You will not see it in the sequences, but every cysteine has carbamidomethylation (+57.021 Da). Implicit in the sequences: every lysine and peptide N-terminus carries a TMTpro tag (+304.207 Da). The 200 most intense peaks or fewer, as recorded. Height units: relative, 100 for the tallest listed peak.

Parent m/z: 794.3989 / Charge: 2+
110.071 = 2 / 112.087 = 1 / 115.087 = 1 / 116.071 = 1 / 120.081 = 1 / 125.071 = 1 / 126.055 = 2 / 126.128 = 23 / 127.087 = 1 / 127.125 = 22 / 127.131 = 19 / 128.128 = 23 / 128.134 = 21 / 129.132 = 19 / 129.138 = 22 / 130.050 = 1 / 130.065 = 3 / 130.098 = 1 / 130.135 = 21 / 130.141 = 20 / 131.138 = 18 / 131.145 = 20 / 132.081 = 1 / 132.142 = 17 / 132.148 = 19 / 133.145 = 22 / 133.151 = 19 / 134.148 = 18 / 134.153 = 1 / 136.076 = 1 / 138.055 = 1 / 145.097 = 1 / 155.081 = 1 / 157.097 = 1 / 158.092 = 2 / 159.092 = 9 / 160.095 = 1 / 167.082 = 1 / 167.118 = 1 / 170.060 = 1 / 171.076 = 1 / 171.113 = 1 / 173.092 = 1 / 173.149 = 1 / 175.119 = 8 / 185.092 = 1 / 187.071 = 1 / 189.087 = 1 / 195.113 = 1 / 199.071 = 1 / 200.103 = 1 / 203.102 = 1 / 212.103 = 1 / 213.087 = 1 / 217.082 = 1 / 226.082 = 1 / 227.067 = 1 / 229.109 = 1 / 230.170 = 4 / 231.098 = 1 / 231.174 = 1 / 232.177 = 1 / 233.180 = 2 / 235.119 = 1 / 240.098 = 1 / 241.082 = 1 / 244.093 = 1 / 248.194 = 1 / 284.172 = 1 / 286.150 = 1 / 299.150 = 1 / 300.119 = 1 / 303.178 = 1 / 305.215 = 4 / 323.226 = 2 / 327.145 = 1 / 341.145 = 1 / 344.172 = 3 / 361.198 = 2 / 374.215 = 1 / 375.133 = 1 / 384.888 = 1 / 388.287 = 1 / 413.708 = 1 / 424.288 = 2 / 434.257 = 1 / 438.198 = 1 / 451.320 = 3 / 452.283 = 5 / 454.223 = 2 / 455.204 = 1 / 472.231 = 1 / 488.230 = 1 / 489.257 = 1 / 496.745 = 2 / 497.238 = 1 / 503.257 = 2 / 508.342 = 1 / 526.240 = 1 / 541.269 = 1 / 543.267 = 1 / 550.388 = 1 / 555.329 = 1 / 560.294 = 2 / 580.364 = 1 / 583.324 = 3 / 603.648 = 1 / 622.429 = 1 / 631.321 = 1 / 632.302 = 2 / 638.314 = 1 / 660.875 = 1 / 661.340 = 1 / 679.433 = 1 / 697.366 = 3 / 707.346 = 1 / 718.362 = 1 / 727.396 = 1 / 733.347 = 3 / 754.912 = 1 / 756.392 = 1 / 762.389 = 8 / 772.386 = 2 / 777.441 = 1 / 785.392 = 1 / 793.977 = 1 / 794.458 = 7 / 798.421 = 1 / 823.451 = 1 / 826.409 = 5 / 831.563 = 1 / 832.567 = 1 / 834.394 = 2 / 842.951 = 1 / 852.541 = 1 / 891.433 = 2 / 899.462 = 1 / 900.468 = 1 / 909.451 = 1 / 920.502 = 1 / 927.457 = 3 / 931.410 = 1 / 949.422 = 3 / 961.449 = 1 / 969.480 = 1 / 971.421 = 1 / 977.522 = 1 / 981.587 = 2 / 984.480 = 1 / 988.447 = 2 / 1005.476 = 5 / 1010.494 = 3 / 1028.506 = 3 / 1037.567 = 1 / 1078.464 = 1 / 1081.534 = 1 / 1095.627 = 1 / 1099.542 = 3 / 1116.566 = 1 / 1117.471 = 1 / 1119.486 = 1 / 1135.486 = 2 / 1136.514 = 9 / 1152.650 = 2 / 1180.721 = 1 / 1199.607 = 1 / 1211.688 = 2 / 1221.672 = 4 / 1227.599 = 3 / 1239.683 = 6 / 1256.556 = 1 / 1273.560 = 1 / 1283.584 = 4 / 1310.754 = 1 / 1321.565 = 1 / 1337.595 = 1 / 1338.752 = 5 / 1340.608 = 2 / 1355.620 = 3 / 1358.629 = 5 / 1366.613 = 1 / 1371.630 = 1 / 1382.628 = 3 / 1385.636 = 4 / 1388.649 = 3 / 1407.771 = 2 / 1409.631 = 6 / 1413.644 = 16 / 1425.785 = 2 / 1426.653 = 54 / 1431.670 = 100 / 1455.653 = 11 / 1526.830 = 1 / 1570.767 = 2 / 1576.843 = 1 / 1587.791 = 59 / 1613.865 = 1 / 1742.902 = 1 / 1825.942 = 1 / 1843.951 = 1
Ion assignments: y1 +R (175.119) | y2 +W (361.198) | y3 +Q (489.257) | y4 +A (560.294) | y5 +T (661.340) | y6 +T (762.389) | y7 +E (891.433) | y8 +N (1005.476) | y9 +M (1136.514) | b1 +F (452.283) | b2 +M (583.324) | b3 +N (697.366) | b4 +E (826.409) | b5 +T (927.457) | b6 +T (1028.506) | b7 +A (1099.542) | b8 +Q (1227.599) | y1-17 (158.092) | y2-17 (344.172) | y3-17 (472.231) | y4-17 (543.267) | y8-17 (988.447) | y9-17 (1119.486) | b5-18 (909.451) | b6-18 (1010.494) | b7-18 (1081.534) | a1 (424.288) | a2 (555.329) | a5 (899.462) | a8 (1199.607) | p-18^2 (785.392) | p (1587.791) | int. MNE (375.133) | imm. R-17 (112.087) | imm. F (120.081) | imm. W (159.092) | intact tag (305.215) | reporter (126.128) | reporter (127.125) | reporter (127.131) | reporter (128.128) | reporter (128.134) | reporter (129.132) | reporter (129.138) | reporter (130.135) | reporter (130.141) | reporter (131.138) | reporter (131.145) | reporter (132.142) | reporter (132.148) | reporter (133.145) | reporter (133.151) | reporter (134.148) | reporter (134.153) | imm. W+i (160.095) | a5+i (900.468)
Rank 1: FMNETTAQWR - confident
Modifications: only the fixed ones; Elemental formula: C64[13C]7H107N17[15N]2O20S; Theoretical neutral mass: 1586.7836 Da; Share of listed intensity explained: 58%; Bond coverage: 9 of 9; Neutral mass: 1586.783 Da

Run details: The biological source of the sample is Rattus norvegicus. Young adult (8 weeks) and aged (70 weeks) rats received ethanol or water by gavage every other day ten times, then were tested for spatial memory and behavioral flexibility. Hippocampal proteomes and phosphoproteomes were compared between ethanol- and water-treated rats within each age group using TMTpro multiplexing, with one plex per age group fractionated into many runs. The sample: material: hippocampus; time: young adult (8 weeks old at start); tmt mix: ethanol gavage and water gavage rats; fraction: 6. Digestion was done with trypsin. These spectra were measured on Q Exactive HF.